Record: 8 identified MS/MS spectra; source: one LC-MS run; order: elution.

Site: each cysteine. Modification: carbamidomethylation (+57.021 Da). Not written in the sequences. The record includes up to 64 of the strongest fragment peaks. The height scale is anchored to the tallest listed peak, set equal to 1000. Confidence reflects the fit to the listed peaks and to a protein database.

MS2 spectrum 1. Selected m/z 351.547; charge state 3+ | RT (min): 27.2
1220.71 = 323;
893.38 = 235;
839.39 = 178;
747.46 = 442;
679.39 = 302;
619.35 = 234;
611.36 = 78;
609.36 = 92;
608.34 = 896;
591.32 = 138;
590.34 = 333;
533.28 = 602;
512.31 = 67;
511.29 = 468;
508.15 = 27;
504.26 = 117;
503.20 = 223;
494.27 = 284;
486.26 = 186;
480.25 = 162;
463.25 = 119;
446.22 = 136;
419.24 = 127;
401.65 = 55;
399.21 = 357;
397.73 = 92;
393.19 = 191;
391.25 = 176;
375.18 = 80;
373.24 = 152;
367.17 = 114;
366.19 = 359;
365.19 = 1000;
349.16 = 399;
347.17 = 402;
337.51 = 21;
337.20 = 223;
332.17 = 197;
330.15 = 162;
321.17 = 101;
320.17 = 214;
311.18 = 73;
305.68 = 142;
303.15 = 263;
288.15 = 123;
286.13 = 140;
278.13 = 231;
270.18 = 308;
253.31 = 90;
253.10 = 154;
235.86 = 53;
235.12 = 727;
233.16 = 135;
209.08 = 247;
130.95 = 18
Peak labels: 608.34: y5; 679.39: b6; 494.27: y4-NH3; 591.32: y5-NH3; 233.16: a2
Candidate sequences:
1. FIIAPHNIK [0.90]
Theoretical neutral mass: 1051.6179 Da | Explained intensity: 14% | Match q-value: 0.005

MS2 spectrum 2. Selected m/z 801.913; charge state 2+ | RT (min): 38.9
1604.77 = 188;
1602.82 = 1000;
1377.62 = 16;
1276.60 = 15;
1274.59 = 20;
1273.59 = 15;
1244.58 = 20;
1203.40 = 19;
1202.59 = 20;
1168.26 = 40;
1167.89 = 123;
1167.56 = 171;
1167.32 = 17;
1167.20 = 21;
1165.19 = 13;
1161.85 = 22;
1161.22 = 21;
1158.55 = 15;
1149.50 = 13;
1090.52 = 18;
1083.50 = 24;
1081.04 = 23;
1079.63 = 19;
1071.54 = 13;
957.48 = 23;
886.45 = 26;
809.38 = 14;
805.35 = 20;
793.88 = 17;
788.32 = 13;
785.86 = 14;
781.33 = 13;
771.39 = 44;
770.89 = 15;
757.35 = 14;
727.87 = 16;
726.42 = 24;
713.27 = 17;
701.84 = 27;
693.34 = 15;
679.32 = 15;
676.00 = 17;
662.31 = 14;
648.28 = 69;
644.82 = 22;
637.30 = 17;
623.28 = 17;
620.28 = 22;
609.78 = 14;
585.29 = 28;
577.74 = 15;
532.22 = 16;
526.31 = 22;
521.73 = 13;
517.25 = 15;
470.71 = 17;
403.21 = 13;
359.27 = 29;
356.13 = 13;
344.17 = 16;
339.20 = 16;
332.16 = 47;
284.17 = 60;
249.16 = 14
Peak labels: 359.27: y3 +LVK; 805.35: b7; 1244.58: b10 +YLY; 679.32: b11++ +L; 344.17: b3-NH3; 788.32: b7-NH3; 1602.82: precursor
Candidate sequences:
1. GFREEADYLYLVK [0.90]
Theoretical neutral mass: 1601.8090 Da | Explained intensity: 41% | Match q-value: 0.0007 | From protein: arginine deiminase (SAMN05444388_103356, A0A1M5L6D4)
Likely co-fragmented peptide: AM[Oxidation]LANMACSLIEHK [z=2] - 284.17: y2; 332.16: b3; 648.28: b6; 886.45: y7; 957.48: y8

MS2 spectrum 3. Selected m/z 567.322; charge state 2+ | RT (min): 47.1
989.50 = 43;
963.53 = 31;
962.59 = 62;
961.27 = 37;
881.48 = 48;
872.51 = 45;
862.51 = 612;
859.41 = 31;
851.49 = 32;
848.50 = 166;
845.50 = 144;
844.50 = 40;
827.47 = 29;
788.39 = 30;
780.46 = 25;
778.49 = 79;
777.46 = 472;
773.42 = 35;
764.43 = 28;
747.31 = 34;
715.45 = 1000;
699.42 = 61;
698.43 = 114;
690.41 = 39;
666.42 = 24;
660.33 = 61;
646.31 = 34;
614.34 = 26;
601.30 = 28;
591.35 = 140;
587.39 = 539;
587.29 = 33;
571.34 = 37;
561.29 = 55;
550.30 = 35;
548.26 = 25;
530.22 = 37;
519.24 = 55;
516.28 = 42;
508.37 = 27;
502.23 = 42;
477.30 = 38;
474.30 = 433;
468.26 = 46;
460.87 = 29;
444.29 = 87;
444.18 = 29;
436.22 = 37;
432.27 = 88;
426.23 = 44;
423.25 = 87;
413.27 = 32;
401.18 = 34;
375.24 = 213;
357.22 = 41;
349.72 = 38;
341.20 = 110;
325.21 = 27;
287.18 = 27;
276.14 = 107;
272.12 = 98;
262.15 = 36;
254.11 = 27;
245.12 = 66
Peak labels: 262.15: y2 +SR; 375.24: y3 +L; 474.30: y4 +V; 587.39: y5 +L; 715.45: y6 +Q; 862.51: y7 +F; 272.12: b3 +GDV; 660.33: b6 +FQL; 245.12: y2-NH3; 698.43: y6-NH3; 844.50: y7-H2O; 423.25: y7-NH3++; 254.11: b3-H2O; 401.18: b4-H2O; 530.22: b5-NH3; 276.14: int FQ; 413.27: int LVLS
Candidate sequences:
1. GDVFQLVLSR [0.99]
Theoretical neutral mass: 1132.6241 Da | Explained intensity: 57% | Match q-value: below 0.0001

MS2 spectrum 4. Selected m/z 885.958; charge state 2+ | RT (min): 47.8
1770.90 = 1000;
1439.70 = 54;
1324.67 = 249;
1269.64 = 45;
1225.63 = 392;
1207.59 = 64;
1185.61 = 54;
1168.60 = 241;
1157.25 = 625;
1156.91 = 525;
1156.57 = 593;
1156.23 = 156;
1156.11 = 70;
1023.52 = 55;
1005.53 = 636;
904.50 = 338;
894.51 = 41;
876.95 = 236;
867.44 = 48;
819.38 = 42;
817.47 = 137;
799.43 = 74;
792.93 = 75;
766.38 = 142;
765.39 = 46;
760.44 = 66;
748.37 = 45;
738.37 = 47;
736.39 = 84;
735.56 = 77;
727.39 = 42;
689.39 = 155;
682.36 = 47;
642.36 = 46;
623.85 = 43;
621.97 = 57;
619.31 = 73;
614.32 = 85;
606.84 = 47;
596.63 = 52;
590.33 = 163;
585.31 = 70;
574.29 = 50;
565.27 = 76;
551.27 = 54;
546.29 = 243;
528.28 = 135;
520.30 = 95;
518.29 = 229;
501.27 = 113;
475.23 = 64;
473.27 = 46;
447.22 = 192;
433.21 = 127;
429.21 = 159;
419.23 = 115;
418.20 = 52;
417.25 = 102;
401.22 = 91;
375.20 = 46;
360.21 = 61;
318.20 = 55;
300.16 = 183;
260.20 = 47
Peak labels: 260.20: y2 +IK; 590.33: y5 +MQA; 760.44: y7 +AV; 817.47: y8 +G; 904.50: y9 +S; 1005.53: y10 +T; 1168.60: y11 +Y; 1225.63: y12 +G; 1324.67: y13 +V; 736.39: y14++ +F; 792.93: y15++ +L; 300.16: b3 +EGL; 447.22: b4 +F; 546.29: b5 +V; 766.38: b7 +GY; 867.44: b8 +T; 727.39: y14-H2O++; 429.21: b4-H2O; 528.28: b5-H2O; 585.31: b6-H2O; 748.37: b7-H2O; 419.23: a4; 876.95: precursor-H2O++; 417.25: int GLFV
Candidate sequences:
1. EGLFVGYTSGAVMQAIK [0.99]
Theoretical neutral mass: 1769.9022 Da | Explained intensity: 44% | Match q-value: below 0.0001

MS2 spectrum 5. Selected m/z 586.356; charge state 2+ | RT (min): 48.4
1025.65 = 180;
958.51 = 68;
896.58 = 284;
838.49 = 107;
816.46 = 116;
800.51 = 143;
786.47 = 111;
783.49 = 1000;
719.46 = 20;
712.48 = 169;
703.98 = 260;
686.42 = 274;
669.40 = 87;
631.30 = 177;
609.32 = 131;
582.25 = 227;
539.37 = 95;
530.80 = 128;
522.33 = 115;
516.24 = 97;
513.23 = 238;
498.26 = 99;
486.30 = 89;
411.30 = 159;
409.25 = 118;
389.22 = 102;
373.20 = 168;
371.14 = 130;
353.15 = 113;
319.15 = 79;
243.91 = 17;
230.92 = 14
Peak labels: 373.20: y3 +PEK; 486.30: y4 +I; 783.49: y7 +AII; 896.58: y8 +L; 389.22: b3 +FQL; 686.42: b6 +AII; 669.40: b6-NH3; 411.30: int LAII
Candidate sequences:
1. FQLAIIIPEK [0.90]
Theoretical neutral mass: 1170.7012 Da | Explained intensity: 42% | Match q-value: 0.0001 | From protein: ABC-2 type transport system permease protein (SAMN05444388_101853, A0A1M5HH00)

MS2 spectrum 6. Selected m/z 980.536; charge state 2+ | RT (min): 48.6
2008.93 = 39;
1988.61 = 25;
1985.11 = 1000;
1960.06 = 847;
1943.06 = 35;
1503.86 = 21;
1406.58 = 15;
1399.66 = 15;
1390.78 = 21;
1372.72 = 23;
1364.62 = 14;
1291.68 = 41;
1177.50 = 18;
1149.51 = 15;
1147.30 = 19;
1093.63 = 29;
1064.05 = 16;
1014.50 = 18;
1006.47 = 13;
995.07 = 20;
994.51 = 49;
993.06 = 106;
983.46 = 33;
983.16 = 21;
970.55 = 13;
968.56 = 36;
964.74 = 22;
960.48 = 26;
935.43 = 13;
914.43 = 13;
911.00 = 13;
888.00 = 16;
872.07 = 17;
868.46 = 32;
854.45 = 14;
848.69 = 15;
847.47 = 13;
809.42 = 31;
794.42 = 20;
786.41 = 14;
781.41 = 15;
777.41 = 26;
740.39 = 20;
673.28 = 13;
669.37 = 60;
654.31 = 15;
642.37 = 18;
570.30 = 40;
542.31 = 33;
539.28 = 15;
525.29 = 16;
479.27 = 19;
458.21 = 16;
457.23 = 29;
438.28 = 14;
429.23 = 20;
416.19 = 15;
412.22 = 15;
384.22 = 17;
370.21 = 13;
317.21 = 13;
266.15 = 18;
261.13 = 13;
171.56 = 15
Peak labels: 317.21: y3 +IGK; 1291.68: y13; 1390.78: y14 +V; 1503.86: y15 +I; 457.23: b5; 570.30: b6 +I; 669.37: b7 +V; 868.46: b9 +AQ; 1372.72: b14; 542.31: a6; 1960.06: precursor
Candidate sequences:
1. WAGAAIVAQVGGQYGTIIGK [0.90]
Theoretical neutral mass: 1959.0578 Da | Explained intensity: 36% | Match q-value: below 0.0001 | From protein: TonB-linked outer membrane protein, SusC/RagA family (SAMN05444388_10231, A0A1M5IDF3)

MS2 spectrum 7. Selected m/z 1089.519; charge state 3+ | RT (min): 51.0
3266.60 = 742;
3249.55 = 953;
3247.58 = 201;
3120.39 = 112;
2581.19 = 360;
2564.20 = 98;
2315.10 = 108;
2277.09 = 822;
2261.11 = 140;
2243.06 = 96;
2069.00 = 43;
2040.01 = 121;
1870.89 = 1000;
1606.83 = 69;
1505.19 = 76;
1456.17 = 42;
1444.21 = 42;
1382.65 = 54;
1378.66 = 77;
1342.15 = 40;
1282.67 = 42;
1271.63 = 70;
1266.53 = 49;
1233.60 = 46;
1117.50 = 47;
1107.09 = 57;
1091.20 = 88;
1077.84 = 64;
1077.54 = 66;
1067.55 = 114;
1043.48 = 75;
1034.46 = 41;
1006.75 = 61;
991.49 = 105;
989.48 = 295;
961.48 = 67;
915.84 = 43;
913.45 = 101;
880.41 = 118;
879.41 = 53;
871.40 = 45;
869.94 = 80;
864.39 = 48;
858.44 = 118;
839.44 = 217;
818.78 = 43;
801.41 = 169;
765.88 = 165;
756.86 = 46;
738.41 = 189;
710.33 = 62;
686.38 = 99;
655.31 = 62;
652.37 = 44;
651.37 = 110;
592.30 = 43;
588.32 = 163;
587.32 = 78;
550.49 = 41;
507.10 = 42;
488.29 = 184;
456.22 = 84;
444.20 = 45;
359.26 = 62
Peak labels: 359.26: y3 +VLK; 651.37: y5 +YE; 738.41: y6 +S; 839.44: y7 +T; 1067.55: y9 +DI; 1282.67: y11 +TN; 1233.60: y22++; 2581.19: y23 +D; 587.32: b5; 686.38: b6 +V; 801.41: b7 +D; 858.44: b8 +G; 989.48: b9 +M; 1870.89: b17; 2315.10: b21; 1378.66: y12-H2O; 2261.11: y20-NH3; 2564.20: y23-NH3; 2069.00: b19-NH3; 961.48: a9; 3266.60: precursor; 456.22: int NINN; 655.31: int PTDNIN
Candidate sequences:
1. NPLYVVDGMPTDNINNINTNDITSYEVLK [0.90]
Theoretical neutral mass: 3265.5813 Da | Explained intensity: 48% | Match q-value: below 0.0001 | From protein: TonB-linked outer membrane protein, SusC/RagA family (SAMN05444388_10450, A0A1M5M556)

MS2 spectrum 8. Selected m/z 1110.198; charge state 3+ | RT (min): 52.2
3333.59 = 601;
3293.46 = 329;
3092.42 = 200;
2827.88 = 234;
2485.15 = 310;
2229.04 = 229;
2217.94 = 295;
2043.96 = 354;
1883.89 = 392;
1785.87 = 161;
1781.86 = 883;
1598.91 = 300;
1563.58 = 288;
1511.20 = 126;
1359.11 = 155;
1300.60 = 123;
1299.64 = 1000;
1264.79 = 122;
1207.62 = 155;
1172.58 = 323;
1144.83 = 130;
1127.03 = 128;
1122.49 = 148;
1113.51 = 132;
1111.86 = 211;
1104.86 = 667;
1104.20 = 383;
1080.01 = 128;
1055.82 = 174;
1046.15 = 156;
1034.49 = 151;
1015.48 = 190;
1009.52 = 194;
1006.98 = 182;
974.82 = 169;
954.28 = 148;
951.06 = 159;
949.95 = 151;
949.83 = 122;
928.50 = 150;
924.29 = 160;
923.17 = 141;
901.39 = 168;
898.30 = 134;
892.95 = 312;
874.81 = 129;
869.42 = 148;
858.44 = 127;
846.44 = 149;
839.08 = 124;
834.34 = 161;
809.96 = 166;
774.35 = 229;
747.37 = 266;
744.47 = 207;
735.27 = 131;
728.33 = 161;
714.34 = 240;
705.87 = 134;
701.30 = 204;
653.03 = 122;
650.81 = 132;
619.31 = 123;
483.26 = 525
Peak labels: 901.39: y7; 1299.64: y11; 714.34: y12++ +Q; 1781.86: y16; 1034.49: y27+++; 846.44: b8; 1009.52: b9 +Y; 1172.58: b10 +Y; 1883.89: b17-H2O; 1104.20: precursor-H2O+++; 483.26: int PGTVQ
Candidate sequences:
1. INYGIDGLYYNFNPGTVQPTSIDSQFNYK [0.90]
Theoretical neutral mass: 3327.5724 Da | Explained intensity: 30% | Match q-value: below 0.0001 | From protein: Outer membrane receptor proteins, mostly Fe transport (SAMN05444388_103133, A0A1M5KNR4)

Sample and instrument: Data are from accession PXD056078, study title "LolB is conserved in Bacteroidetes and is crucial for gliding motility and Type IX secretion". Organism: Flavobacterium johnsoniae. Outer membrane fractions of Flavobacterium johnsoniae wild type and lolA1 or lolB1 deletion strains grown in rich CYE medium were compared by label-free proteomics. The aim was to see which outer membrane proteins and lipoproteins, especially gliding and Type IX secretion components, depend on LolA1 and LolB1. Digestion was done with trypsin. The data come from timsTOF Pro.